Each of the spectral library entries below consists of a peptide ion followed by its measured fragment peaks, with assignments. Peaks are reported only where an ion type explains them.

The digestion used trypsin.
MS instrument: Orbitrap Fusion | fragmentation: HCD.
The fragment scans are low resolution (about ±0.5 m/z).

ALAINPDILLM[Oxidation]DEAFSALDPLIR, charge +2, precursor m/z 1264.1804
[157.04,96] "y1-H2O or a2"
[175.10,91] "y1"
[185.07,215] "b2"
[228.20,105] "a3"
[256.20,315] "b3"
[341.37,91] "a4"
[369.15,98] "b4"
[498.37,999] "y4"
[499.37,134] "y4 13C"
[613.42,105] "y5"
[695.40,92] "b7"
[726.44,98] "y6"
[808.60,127] "b8"
[884.65,139] "y8"
[904.54,138] "b9-NH3"
[1031.57,196] "y9"
Confidence: very high

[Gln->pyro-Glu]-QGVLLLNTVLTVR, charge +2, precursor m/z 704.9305
[175.11,144] "y1"
[274.29,61] "y2"
[375.26,112] "y3"
[381.16,692] "b4"
[382.19,129] "b4 13C"
[466.35,102] "a5"
[488.34,160] "y4"
[494.34,275] "b5"
[495.28,84] "b5 13C"
[587.44,156] "y5"
[607.50,84] "b6"
[688.52,220] "y6"
[696.18,106] "parent-H2O 2+"
[784.58,67] "y7-H2O"
[785.55,148] "y7-NH3"
[802.55,819] "y7"
[803.54,266] "y7 13C"
[897.59,55] "y8-H2O"
[898.62,139] "y8-NH3"
[915.67,999] "y8"
[916.62,411] "y8 13C"
[1028.71,252] "y9"
[1029.66,177] "y9 13C"
Confidence: very high